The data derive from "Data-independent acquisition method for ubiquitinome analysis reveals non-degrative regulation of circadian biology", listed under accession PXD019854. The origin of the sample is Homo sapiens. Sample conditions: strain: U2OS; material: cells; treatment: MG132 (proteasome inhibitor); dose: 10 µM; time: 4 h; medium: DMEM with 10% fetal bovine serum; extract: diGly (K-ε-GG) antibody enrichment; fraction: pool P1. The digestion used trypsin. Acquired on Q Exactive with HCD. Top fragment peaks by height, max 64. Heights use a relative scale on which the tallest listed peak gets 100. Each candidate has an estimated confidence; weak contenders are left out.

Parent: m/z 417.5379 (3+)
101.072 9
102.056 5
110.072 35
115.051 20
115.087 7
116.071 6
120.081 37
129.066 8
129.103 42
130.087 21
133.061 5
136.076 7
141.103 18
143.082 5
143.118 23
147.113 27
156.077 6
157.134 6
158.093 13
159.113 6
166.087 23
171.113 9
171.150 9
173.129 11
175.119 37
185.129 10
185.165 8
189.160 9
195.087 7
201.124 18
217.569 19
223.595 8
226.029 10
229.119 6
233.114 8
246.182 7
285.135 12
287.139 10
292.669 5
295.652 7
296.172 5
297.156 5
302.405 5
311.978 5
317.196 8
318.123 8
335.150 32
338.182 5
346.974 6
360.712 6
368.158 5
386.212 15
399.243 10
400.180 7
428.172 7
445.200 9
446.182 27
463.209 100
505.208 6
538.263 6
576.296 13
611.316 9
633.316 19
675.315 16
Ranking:
  M[+15.9949]K[+114.0429]DLGIQC[+57.0215]R (0.99)
Mods: oxidation on M1, a diglycine remnant of ubiquitin on K2 and carbamidomethylation on C8; Chemical formula: C49H87N17O17S2; Error: +0.9 ppm; Bond coverage: 6 of 8; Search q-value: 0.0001; Protein: Elongator complex protein 3 (ELP3, Q9H9T3); Location: 391-399; Species: Homo sapiens; Precursor neutral mass: 1249.592 Da
Interpreted peaks:
101.07	immonium Q
158.09	y(1)-NH3+
175.12	y(1)+
223.60	y(3)-NH3++
318.12	y(2)-NH3+
335.15	y(2)+
445.20	y(3)-H2O+
446.18	y(3)-NH3+
463.21	y(3)+
505.21	b(3)+
576.30	y(4)+
611.32	b(5)-CH4SO+
633.32	y(5)+
675.32	b(5)+